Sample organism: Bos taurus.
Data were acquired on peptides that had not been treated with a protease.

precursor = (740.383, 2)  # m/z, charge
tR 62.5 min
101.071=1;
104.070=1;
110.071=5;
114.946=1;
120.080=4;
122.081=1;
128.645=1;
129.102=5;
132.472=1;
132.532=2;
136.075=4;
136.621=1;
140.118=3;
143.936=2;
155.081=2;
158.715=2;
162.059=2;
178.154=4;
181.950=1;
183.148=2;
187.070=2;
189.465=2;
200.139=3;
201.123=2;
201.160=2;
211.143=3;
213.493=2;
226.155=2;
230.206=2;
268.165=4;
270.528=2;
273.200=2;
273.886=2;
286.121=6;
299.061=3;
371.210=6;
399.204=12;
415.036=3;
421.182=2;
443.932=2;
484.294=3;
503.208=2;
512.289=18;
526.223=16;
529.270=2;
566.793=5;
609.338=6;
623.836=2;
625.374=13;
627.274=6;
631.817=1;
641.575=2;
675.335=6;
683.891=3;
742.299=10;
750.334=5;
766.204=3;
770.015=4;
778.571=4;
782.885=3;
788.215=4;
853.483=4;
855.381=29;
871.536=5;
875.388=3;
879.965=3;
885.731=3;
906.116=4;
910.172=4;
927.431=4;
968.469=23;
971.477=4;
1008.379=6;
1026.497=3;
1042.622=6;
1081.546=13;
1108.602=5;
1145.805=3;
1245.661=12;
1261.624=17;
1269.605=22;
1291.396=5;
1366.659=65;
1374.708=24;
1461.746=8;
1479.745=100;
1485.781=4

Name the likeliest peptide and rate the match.
#1 IPGMLIIDTPGHES, probability 99%

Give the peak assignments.
precursor (1479.745) | y13 (1366.659) | y8 (855.381) | b13 (1374.708) | y9 (968.469) | y12 (1269.605) | b5 (512.289) | y5 (526.223) | b6 (625.374) | y10 (1081.546) | b4 (399.204) | b12 (1245.661) | y7 (742.299) | y6 (627.274) | a4 (371.210) | int PGM (286.121) | immonium H (110.071) | b11 (1108.602) | b8 (853.483) | b3 (268.165) | b2 (211.143) | a5 (484.294) | int PG (155.081) | int PGHE (421.182) | a2 (183.148)